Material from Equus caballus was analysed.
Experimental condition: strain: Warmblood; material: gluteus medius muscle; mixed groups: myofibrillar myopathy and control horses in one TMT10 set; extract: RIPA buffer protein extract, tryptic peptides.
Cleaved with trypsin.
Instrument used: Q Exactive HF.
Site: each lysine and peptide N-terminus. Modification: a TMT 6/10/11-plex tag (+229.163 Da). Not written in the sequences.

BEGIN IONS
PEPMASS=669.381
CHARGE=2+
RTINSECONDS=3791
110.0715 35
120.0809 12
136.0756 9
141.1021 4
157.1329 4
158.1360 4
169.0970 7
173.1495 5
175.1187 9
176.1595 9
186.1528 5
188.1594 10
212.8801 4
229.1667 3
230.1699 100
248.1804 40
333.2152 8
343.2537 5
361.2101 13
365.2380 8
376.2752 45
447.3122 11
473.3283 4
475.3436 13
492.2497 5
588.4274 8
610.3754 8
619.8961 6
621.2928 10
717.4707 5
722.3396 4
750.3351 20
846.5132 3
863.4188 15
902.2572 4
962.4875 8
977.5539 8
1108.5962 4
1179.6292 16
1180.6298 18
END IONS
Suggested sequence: MMEEIVK
Est. probability: 0.99
Modified residues: only the fixed ones
Molecular formula: C53[13C]8H106N10[15N]2O16S2
Cleavages seen: 6 of 6
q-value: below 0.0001
Organism: Equus caballus
Neutral mass: 1336.747 Da
Order not fixed by the main ion series: none
Labelled peaks:
m/z 376.2752: y(1)
m/z 475.3436: y(2)
m/z 588.4274: y(3)
m/z 717.4707: y(4)
m/z 846.5132: y(5)
m/z 977.5539: y(6)
m/z 361.2101: b(1)
m/z 492.2497: b(2)
m/z 621.2928: b(3)
m/z 750.3351: b(4)
m/z 863.4188: b(5)
m/z 962.4875: b(6)
m/z 333.2152: a(1)
m/z 722.3396: a(4)
m/z 230.1699: tag ion